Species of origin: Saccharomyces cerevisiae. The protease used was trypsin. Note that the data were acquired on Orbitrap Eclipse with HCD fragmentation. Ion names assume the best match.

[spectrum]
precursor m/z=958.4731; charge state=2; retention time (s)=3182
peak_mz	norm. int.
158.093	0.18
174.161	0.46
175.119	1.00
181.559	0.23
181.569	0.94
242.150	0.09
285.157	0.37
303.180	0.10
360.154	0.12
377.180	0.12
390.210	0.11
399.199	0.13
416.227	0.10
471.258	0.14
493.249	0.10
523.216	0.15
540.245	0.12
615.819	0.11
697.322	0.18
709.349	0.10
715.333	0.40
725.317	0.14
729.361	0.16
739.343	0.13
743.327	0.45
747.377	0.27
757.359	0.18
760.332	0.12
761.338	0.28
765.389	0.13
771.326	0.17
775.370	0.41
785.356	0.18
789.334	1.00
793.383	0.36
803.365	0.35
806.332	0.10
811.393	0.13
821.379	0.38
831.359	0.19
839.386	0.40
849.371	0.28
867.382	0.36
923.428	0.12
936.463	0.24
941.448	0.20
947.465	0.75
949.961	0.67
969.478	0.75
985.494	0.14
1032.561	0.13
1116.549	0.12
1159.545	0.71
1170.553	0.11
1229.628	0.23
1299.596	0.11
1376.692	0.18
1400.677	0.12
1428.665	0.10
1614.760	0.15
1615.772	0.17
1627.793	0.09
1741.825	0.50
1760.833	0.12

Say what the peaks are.
175.12 y(1), 947.47 y(7), 969.48 b(8), 1159.55 y(9), 949.96 precursor-NH3²⁺, 1741.83 b(14), 285.16 b(2), 1229.63 b(10), 158.09 y(1)-NH3, 1376.69 b(11), 1615.77 y(13)-NH3+i, 523.22 y(4)-NH3, 1614.76 y(13)-NH3, 399.20 b(3), 360.15 y(3)-NH3, 540.25 y(4), 377.18 y(3), 1116.55 b(9)

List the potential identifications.
NK(ac)NTTRPDFIFYSDR (0.99)

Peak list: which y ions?
y1, y3, y4, y7 and y9.